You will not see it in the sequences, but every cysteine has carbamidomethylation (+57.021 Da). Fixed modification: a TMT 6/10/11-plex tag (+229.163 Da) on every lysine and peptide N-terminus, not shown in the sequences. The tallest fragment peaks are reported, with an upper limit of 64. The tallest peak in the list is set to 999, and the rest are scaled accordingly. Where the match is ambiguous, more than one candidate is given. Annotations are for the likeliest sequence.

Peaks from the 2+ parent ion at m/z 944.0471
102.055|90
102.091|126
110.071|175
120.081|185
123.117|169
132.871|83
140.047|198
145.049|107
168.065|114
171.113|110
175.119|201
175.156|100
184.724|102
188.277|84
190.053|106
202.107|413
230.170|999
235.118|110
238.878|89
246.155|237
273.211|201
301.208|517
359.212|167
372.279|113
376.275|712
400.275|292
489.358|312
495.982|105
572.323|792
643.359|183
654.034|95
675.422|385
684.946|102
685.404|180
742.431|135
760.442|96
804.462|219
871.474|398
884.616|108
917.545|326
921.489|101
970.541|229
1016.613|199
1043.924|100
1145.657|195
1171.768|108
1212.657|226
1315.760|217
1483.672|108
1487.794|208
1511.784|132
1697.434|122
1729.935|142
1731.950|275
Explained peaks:
- y1 +K, 376.28
- y2 +L, 489.36
- y4 +GE, 675.42
- y5 +E, 804.46
- y6 +I, 917.55
- y7 +V, 1016.61
- y8 +E, 1145.66
- y10 +AV, 1315.76
- y12 +GD, 1487.79
- b1 +A, 301.21
- b2 +V, 400.28
- b4 +GD, 572.32
- b5 +A, 643.36
- b6 +V, 742.43
- b7 +E, 871.47
- b8 +V, 970.54
- b10 +IE, 1212.66
- a1, 273.21
- a2, 372.28
- internal AV, 171.11
- Imm-E, 102.06
- tag ion, 230.17
Assignment: AVGDAVEVIEGELK
Chance of being right: 99%
Modifications: only the fixed ones; Elemental formula: C78[13C]8H145N17[15N]2O27; Error: +1.6 ppm; Protein: Transcription elongation factor SPT5 (NEMVEDRAFT_v1g101069, A7S1M2); Protein positions: 391-404; Protein's organism: Nematostella vectensis; Observed mass: 1886.080 Da

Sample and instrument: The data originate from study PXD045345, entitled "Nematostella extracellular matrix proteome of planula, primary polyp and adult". Sample origin: Nematostella vectensis. Sample details: material: decellularized mesoglea (extracellular matrix). Proteolysis: trypsin. Tandem mass spectra were obtained on Q Exactive.